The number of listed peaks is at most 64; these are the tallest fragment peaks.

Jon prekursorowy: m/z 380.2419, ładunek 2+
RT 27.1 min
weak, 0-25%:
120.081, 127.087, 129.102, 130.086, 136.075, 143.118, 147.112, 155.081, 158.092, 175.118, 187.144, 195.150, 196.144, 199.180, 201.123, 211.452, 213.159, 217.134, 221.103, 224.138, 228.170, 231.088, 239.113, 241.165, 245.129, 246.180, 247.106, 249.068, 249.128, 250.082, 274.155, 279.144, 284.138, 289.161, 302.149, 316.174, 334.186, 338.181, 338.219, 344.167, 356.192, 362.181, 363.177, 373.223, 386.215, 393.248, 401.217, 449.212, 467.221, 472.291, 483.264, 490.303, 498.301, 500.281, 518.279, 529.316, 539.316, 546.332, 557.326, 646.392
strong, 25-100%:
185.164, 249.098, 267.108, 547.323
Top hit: LVGPFVK
Estimated confidence: 99%
Other possibilities: none
Modifications: none
Chemical formula: C38H62N8O8
Intensity explained: 41%
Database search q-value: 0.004
Species: Arabidopsis thaliana
Observed mass: 758.469 Da
Specificity: one end was not made by the enzyme
Interpreted peaks: immonium F 120.081, y1-H2O 129.102, y1-NH3 130.086, y1 147.112, a2 185.164, b2-H2O 195.150, b2 213.159, y2-H2O 228.170, y2 246.180, GPF internal 302.149, y3 393.248, VGPF internal 401.217, y4-H2O 472.291, y4 490.303, y5 547.323, y6 646.392

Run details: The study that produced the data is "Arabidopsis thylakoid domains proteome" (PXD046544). Source species: Arabidopsis thaliana. The study maps the protein composition of thylakoid membrane domains (grana, grana margins or connecting domain, curvature, stroma lamellae) in Arabidopsis. Thylakoids were fractionated by digitonin solubilisation and differential centrifugation, and fractions were analysed by shotgun proteomics. The two runs here are a grana and a stroma lamellae fraction. Sample details: strain: Col-0; genotype: wild type; material: thylakoid stroma lamellae fraction. The protein sample was treated with trypsin for digestion. For these measurements the instrument was Q Exactive and fragmentation was done by HCD.